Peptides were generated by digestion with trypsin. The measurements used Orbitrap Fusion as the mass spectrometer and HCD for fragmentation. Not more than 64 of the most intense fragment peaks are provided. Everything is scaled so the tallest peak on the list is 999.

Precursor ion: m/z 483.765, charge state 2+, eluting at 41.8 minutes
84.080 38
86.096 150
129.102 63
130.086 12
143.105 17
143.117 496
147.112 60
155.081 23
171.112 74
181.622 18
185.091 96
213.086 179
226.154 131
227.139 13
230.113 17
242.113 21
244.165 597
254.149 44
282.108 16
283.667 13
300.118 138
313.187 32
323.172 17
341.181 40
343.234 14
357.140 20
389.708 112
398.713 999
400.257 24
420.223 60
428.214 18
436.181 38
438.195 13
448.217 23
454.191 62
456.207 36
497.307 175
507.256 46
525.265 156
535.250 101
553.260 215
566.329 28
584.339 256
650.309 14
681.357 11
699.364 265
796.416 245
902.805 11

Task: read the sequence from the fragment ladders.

The precursor ion at m/z 483.765 carries charge 2+, so its neutral mass is 965.515 Da.

The y series goes from the C-terminus, and its starting value is water plus a proton (19.018):
y1 147.112: +128.094 = K
y2 244.165: +97.053 = P
y3 343.234: +99.069 = V
y4 400.257: +57.023 = G
y5 497.307: +97.050 = P
y6 584.339: +87.032 = S
y7 699.364: +115.025 = D
y8 796.416: +97.052 = P
Subtract the last y ion from the whole peptide (MH+): 170.11 = possibly A + V, or G + L/I

From these steps alone: <gap 170.11>PDSPGVPK.

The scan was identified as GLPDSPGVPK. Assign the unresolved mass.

The gap of 170.11 is GL, calculated 170.106.
The peptide's calculated mass is 965.518 Da.

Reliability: 0.99
Marked peaks: 84.08: imm K-NH3, 86.10: imm L/I, 129.10: y1-H2O, 130.09: y1-NH3, 143.12: a2, 147.11: y1, 155.08: int(PG), 171.11: b2, 185.09: int(SP), 213.09: int(PD), 226.15: y2-H2O, 227.14: y2-NH3, 242.11: int(SPG), 244.17: y2, 254.15: int(PGV), 282.11: int(PDS-H2O), 283.67: y6-H2O 2+, 300.12: int(PDS), 341.18: y7-H2O 2+, 343.23: y3, 357.14: int(DSPG), 389.71: y8-H2O 2+, 398.71: y8 2+, 400.26: y4, 454.19: int(PDSPG), 497.31: y5, 553.26: int(PDSPGV), 566.33: y6-H2O, 584.34: y6, 681.36: y7-H2O, 699.36: y7, 796.42: y8